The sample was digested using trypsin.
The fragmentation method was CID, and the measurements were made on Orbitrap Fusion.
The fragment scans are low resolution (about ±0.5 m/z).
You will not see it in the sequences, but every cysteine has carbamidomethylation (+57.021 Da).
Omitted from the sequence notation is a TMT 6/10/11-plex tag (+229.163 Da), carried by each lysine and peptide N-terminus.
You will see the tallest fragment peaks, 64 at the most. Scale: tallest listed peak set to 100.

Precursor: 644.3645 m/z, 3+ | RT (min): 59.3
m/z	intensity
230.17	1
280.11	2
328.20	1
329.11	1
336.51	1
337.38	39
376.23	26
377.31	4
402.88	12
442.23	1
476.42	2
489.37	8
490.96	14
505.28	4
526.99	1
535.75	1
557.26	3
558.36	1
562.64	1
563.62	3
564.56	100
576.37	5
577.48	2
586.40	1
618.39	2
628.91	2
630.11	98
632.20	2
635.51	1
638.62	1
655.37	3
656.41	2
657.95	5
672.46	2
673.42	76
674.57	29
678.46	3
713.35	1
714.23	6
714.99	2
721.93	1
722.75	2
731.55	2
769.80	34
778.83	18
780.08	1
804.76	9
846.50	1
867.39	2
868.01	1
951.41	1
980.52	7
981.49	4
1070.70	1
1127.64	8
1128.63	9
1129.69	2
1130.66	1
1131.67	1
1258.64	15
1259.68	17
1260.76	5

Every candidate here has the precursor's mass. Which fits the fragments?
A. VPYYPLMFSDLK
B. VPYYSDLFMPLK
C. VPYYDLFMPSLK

Best fit: C

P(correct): 0.98
Marked peaks: 337.38 y4++; 376.23 y1; 377.31 y1 isotope; 402.88 y5++; 476.42 y6++; 489.37 y2; 490.96 b6++; 564.56 b7++; 576.37 y3; 577.48 y3 isotope; 630.11 b8++; 655.37 y4-H2O; 673.42 y4; 674.57 y4 isotope; 678.46 b9++; 778.83 b11++; 980.52 b6; 981.49 b6 isotope; 1127.64 b7; 1258.64 b8